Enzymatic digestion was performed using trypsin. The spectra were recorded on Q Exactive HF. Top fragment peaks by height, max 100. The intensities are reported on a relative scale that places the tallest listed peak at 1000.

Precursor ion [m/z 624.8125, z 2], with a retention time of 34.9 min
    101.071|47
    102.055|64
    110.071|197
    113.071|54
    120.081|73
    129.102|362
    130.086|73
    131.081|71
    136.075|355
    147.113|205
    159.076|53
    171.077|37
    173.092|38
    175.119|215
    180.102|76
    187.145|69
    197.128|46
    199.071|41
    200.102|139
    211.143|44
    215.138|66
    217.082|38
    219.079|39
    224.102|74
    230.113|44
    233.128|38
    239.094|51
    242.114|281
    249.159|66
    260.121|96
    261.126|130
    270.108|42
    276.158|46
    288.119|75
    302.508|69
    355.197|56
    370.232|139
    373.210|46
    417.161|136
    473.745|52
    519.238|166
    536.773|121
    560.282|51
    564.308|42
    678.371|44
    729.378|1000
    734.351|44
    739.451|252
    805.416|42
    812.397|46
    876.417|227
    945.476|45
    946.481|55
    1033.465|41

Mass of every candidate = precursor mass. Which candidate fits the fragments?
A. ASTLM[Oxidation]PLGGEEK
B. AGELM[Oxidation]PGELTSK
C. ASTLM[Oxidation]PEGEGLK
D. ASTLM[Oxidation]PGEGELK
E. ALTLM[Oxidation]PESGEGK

Result: A, ASTLM[Oxidation]PLGGEEK.

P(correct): 99%
Ions assigned:
y(1): 147.113
y(2): 276.158
y(5): 519.238
y(7): 729.378
y(8): 876.417
b(2): 159.076
b(3): 260.121
b(4): 373.210
y(1)-H2O: 129.102
y(1)-NH3: 130.086
y(10)-H2O 2+: 536.773
b(3)-H2O: 242.114
b(4)-H2O: 355.197
a(2): 131.081
int(TL-CO): 187.145
int(TL-H2O): 197.128
int(PL): 211.143
int(TL): 215.138
int(LM[Oxidation]): 261.126
immonium E: 102.055